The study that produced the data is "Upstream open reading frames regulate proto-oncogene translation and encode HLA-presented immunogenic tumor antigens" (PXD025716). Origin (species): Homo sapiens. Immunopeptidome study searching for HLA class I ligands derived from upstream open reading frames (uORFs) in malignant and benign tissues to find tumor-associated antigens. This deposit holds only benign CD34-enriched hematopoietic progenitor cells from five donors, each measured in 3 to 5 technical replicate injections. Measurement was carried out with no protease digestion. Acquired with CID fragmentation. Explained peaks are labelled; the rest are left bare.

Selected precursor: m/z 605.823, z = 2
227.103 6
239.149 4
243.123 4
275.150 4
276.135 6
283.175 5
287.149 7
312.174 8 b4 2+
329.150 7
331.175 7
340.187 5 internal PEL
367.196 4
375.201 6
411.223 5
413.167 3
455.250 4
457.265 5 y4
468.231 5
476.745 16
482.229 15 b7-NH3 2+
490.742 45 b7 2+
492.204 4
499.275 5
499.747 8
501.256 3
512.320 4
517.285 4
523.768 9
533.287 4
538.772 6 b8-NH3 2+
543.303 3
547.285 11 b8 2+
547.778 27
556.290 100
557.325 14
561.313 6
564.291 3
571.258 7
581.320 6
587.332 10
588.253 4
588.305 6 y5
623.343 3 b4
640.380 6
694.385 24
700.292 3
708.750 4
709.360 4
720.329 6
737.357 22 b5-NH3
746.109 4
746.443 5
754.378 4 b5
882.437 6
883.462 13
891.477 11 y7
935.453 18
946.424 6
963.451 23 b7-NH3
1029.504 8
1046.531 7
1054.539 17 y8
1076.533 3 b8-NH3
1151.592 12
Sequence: RYFRMPELV
P(correct): 99%
Competing matches: nothing close
Chemical formula: C56H87N15O13S
Monoisotopic mass: 1209.6328 Da
Intensity explained: 29%
Cleavages seen: 6 of 8
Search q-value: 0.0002
Protein match: Long-chain-fatty-acid--CoA ligase 1 (ACSL1, P33121)
Location: 8-16
Taxon: Homo sapiens